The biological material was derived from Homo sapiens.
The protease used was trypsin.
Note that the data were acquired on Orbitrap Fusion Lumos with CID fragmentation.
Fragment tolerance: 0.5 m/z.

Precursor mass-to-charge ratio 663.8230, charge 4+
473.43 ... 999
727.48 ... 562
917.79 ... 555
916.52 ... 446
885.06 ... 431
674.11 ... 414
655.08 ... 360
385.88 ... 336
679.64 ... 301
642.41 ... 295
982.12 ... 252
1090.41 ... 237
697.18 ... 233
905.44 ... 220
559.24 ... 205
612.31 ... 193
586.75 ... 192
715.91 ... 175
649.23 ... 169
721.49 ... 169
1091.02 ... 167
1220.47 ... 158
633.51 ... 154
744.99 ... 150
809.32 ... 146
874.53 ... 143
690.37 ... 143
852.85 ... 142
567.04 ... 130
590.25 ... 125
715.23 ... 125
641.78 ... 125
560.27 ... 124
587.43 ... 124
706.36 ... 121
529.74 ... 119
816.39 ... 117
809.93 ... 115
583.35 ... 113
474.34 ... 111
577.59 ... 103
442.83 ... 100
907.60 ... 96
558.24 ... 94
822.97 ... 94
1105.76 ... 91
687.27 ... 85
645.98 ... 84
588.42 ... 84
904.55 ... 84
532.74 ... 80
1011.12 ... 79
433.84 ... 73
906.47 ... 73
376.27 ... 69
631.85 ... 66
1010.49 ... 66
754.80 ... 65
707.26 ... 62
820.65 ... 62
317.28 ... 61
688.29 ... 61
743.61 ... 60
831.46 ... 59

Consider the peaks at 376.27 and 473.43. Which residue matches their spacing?
The gap equals 97.16 and corresponds to proline (P), which has a residue mass of 97.05.

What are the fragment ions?
376.27 [y1+ +K(tmt)]; 473.43 [y2+ +P]; 633.51 [y3+ +C(cam)]; 317.28 [y3++]; 690.37 [y4+ +G]; 874.53 [y11++]; 559.24 [b3+ +(tmt)-EAE]; 905.44 [b6+ +EGC(cam)]; 744.99 [b9++ +PEK(tmt)]; 809.32 [b10++ +E]; 852.85 [b11++ +S]; 917.79 [b12++ +E]; 982.12 [b13++ +E]; 1010.49 [b14++ +G]; 1090.41 [b15++ +C(cam)]; 727.48 [b5-H2O+]; 474.34 [y2+ M+1]; 906.47 [b6+ M+1]

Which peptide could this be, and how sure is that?
(tmt)-EAEEGC(cam)PEK(tmt)ESEEGC(cam)PK(tmt)
Match confidence: very high, 99%

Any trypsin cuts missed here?
1, C-terminal to K9.

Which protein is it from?
17S U2 SnRNP complex component HTATSF1 (HTATSF1, O43719), residues 457 to 473.

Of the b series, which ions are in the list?
b3, b6, b9, b10, b11, b12, b13, b14 and b15.

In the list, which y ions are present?
y1, y2, y3, y4 and y11.